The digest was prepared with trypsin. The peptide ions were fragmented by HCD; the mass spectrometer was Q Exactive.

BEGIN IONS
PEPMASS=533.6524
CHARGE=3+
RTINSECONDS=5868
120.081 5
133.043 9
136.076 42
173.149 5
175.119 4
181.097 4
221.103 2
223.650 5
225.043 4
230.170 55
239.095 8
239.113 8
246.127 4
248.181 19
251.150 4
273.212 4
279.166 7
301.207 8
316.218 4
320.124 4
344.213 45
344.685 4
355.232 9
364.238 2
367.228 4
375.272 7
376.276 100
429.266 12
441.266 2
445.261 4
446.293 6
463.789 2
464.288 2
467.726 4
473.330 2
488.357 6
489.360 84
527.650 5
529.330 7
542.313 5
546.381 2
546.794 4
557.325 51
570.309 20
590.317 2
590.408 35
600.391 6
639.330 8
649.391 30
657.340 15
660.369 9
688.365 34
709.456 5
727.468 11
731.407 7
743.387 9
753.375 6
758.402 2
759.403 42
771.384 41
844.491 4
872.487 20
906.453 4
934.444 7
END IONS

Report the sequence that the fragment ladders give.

The precursor is at m/z 533.6524, its charge is 3+, and its neutral mass is 1597.935 Da.

y series | from C-terminus | start H2O + H+ (19.018):
y1 376.276: +357.258 = K(+229.16)
y2 489.360: +113.084 = L/I
y3 590.408: +101.048 = T
y4 727.468: +137.060 = H
MH+ - last y ion: 871.47 = a stretch of undetermined residues

b series (read from the N-terminus; start 1.007, a proton):
b1 301.207: +300.200 = A with the terminal +229.16
b2 429.266: +128.059 = Q
b3 557.325: +128.059 = Q
b4 688.365: +131.040 = M
b5 759.403: +71.038 = A
b6 872.487: +113.084 = L/I

The peptide (tmt)-AQQMALHTLK(tmt) is the match, with a theoretical mass of 1597.938 Da. Telling L from I takes more than these masses.

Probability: 0.99
Ions assigned: {"internal HT-H2O": 221.103, "cleaved tag": 230.170, "internal HT": 239.113, "internal LH": 251.150, "a1": 273.212, "b1": 301.207, "y4-H2O 2+": 355.232, "y4 2+": 364.238, "y1": 376.276, "b2": 429.266, "y2": 489.360, "parent-H2O 3+": 527.650, "a3": 529.330, "b8-H2O 2+": 546.794, "b3": 557.325, "y3": 590.408, "a4": 660.369, "b4": 688.365, "y4-H2O": 709.456, "y4": 727.468, "a5": 731.407, "b5": 759.403, "a6": 844.491, "b6": 872.487}